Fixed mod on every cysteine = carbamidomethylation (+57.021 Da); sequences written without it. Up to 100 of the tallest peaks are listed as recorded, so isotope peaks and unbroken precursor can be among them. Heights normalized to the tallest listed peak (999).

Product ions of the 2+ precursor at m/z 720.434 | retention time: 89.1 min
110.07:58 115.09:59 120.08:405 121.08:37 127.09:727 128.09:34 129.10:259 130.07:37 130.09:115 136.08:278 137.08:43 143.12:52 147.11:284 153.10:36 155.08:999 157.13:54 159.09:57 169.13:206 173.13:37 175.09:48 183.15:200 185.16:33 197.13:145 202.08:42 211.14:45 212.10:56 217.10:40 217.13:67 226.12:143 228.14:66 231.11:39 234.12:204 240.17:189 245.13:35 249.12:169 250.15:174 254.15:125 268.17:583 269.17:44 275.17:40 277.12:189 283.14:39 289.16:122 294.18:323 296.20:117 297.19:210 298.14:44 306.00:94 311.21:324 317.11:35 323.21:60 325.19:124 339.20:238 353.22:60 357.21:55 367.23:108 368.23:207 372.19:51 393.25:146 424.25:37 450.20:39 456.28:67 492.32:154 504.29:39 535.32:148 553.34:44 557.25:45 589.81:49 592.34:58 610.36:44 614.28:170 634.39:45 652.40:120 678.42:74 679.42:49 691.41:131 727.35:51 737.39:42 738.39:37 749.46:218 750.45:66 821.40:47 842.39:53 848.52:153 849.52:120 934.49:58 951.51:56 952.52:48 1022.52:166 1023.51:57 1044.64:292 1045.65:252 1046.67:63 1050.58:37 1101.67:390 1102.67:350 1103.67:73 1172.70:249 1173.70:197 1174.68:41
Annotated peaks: 147.11: y1 +K | 294.18: y2 +F | 393.25: y3 +V | 492.32: y4 +V | 678.42: y6 +SV | 749.46: y7 +A | 848.52: y8 +V | 1044.64: y10 +PV | 1101.67: y11 +G | 1172.70: y12 +A | 155.08: b2 +GP | 268.17: b3 +L | 339.20: b4 +A | 592.34: b7 +GPV | 691.41: b8 +V | 129.10: y1-H2O | 130.09: y1-NH3 | 634.39: y13-H2O++ | 250.15: b3-H2O | 127.09: a2 | 240.17: a3 | 311.21: a4 | 169.13: int(PV-CO) | 183.15: int(PL-CO) | 197.13: int(PV) | 211.14: int(PL) | 226.12: int(AGP) | 254.15: int(GPV) | 296.20: int(PVV) | 325.19: int(AGPV) | 353.22: int(GPVV) | 357.21: int(VVAS) | 367.23: int(PVVA) | 535.32: int(PLAGPV) | 553.34: int(PVVASV) | 120.08: imm. F | 121.08: imm. F isotope | 128.09: a2 isotope | 849.52: y8 isotope | 1045.65: y10 isotope | 1102.67: y11 isotope | 1103.67: y11 2nd isotope | 1173.70: y12 isotope
Suggested sequence: GPLAGPVVASVVVFK
Est. probability: 99%
Alternatives: none
PTMs: none | Formula: C69H114N16O17 | Protein match: Ribonuclease HII (rnhB, Q18BC9) | Protein positions: 84-98 | Protein's organism: Clostridioides difficile | Residues whose order the peaks leave open: G1-P2, P6-V7, S10-V11

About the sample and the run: Sample from Clostridioides difficile 630. Sample details: strain: 630; material: spores; extract: total spore proteins, urea 8 M. Digestion: trypsin. Instrument = Q Exactive HF; fragmentation = HCD.